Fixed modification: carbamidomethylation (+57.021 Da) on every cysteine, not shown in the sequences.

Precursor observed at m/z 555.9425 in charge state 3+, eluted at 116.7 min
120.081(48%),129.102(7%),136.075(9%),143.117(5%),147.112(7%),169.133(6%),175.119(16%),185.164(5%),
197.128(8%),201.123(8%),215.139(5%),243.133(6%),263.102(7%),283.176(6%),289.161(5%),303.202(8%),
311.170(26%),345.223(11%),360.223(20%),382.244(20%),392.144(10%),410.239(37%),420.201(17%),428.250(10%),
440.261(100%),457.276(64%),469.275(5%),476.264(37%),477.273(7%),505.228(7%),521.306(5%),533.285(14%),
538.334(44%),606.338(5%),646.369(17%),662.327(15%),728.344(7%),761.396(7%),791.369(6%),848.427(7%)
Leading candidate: FDEILEASDGIMVAR (almost certain)
Formula: C72H116N18O25S | Calculated mass: 1664.8080 Da | Mass error: -1.4 ppm | Matched intensity: 25% | Precursor neutral mass: 1664.806 Da | Residues whose order the peaks leave open: F1-D2, L5-A7, G10-I11, V13-A14
Annotation:
120.081(48%) F immonium,129.102(7%) unknown,136.075(9%) unknown,143.117(5%) unknown,147.112(7%) unknown,169.133(6%) unknown,175.119(16%) y1,185.164(5%) unknown,
197.128(8%) unknown,201.123(8%) unknown,215.139(5%) unknown,243.133(6%) unknown,263.102(7%) b2,283.176(6%) unknown,289.161(5%) unknown,303.202(8%) unknown,
311.170(26%) unknown,345.223(11%) y3,360.223(20%) unknown,382.244(20%) unknown,392.144(10%) b3,410.239(37%) unknown,420.201(17%) unknown,428.250(10%) unknown,
440.261(100%) unknown,457.276(64%) unknown,469.275(5%) unknown,476.264(37%) y4,477.273(7%) unknown,505.228(7%) b4,521.306(5%) unknown,533.285(14%) unknown,
538.334(44%) unknown,606.338(5%) unknown,646.369(17%) y6,662.327(15%) unknown,728.344(7%) unknown,761.396(7%) y7,791.369(6%) unknown,848.427(7%) y8

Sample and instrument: The sample under study is from Mus musculus. Sample conditions: material: whole brain; genotype: wild type (Grb2 fl/fl control). The enzyme used for digestion was trypsin. Instrument: Q Exactive Plus (fragmentation by HCD).